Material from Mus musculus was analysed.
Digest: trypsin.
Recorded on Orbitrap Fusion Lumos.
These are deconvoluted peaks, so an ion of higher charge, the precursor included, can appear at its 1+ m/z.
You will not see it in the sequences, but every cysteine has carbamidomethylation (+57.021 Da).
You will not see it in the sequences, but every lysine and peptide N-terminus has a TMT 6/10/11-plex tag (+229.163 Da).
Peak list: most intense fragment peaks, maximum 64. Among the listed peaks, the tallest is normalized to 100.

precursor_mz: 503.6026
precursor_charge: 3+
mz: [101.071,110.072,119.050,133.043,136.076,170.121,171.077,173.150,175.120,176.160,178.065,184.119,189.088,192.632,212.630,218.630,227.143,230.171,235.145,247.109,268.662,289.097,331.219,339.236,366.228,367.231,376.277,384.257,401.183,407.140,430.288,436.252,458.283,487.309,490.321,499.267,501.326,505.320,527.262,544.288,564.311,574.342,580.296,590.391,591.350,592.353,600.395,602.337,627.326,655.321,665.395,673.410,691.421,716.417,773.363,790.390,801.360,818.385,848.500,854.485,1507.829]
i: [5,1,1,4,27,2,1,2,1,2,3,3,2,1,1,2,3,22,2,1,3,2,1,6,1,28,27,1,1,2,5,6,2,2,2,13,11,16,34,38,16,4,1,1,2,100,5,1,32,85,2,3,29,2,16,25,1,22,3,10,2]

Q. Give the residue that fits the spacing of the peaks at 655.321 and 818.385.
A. A gap of 163.064 fits tyrosine (Y), residue mass 163.063.

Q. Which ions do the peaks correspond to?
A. 376.28 = y1+, 505.32 = y2+, 592.35 = y3+, 691.42 = y4+, 854.49 = y5+, 367.23 = b1+, 184.12 = b1++, 527.26 = b2+, 655.32 = b3+, 818.39 = b4+, 487.31 = y2-H2O+, 574.34 = y3-H2O+, 673.41 = y4-H2O+, 801.36 = b4-NH3+, 401.18 = b4-NH3++, 339.24 = a1+, 499.27 = a2+, 627.33 = a3+, 790.39 = a4+, 289.10 = int. CQ, 101.07 = imm. Q, 110.07 = imm. H, 133.04 = imm. C(cam), 136.08 = imm. Y, 230.17 = cleaved tag

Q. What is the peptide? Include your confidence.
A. HCQYVSEK
Confidence: almost certain

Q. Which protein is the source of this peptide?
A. Fructose-bisphosphate aldolase B (Aldob, Q91Y97), residues 201 to 208.

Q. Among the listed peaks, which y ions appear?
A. y1, y2, y3, y4 and y5.

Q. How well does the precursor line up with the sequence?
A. Error +0.1 ppm vs. calculated m/z 503.6026.

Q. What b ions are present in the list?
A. b1, b2, b3 and b4.